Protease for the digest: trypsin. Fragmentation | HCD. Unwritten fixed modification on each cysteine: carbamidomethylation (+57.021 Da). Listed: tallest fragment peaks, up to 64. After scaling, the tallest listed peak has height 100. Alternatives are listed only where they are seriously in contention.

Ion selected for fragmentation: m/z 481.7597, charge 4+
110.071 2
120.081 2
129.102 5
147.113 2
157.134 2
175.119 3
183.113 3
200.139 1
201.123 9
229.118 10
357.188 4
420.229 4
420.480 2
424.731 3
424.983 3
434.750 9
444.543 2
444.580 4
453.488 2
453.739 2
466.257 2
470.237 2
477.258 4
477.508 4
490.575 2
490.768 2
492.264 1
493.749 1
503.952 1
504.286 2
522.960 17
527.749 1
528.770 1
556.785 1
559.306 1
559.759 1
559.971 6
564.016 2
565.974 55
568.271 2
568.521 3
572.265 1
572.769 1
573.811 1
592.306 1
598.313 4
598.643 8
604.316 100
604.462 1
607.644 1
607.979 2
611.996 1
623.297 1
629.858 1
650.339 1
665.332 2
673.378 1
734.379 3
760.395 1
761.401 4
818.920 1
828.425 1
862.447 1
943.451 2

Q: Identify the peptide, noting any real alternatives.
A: LDEGLRKEDMAVHVRR
Certainty: 99%

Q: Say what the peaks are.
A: 175.12 y1 | 434.75 y7²⁺ | 492.26 y8²⁺ | 556.79 y9²⁺ | 466.26 y11³⁺ | 503.95 y12³⁺ | 522.96 y13³⁺ | 565.97 y14³⁺ | 424.73 y14⁴⁺ | 604.32 y15³⁺ | 453.49 y15⁴⁺ | 229.12 b2 | 528.77 b9²⁺ | 201.12 a2 | 477.26 precursor-H2O⁴⁺ | 477.51 precursor-NH3⁴⁺ | 110.07 immonium H | 424.98 y14⁴⁺ 13C | 453.74 y15⁴⁺ 13C | 504.29 y12³⁺ 13C